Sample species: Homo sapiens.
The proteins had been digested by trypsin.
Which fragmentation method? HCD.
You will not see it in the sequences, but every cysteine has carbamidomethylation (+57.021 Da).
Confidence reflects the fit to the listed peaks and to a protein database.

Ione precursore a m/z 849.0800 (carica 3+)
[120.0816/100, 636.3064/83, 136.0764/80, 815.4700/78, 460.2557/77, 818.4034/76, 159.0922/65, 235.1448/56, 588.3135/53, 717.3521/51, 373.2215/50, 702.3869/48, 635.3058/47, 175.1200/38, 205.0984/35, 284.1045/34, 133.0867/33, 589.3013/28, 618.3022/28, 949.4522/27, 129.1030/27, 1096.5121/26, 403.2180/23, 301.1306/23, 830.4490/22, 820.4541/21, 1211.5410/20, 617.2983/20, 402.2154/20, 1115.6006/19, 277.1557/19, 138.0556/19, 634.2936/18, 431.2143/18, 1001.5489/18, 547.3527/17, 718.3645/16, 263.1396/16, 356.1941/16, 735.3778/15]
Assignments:
y1 +R: 175.1200
y3 +PT: 373.2215
y4 +S: 460.2557
y5 +Q: 588.3135
y6 +E: 717.3521
y7 +T: 818.4034
y8 +M: 949.4522
y9 +F: 1096.5121
y10 +D: 1211.5410
y3-NH3: 356.1941
a2: 277.1557
int WN: 301.1306
immonium F: 120.0816
immonium Y: 136.0764
immonium W: 159.0922
Match: (ac)-YVVGELIWNFADFMTEQSPTR, probability 90%
Modifications: acetylation on the N-terminus; Elemental formula: C117H169N27O35S; Mass error: +7.3 ppm; Bonds covered: 9 of 20; From protein: Beta-glucuronidase (GUSB, P08236)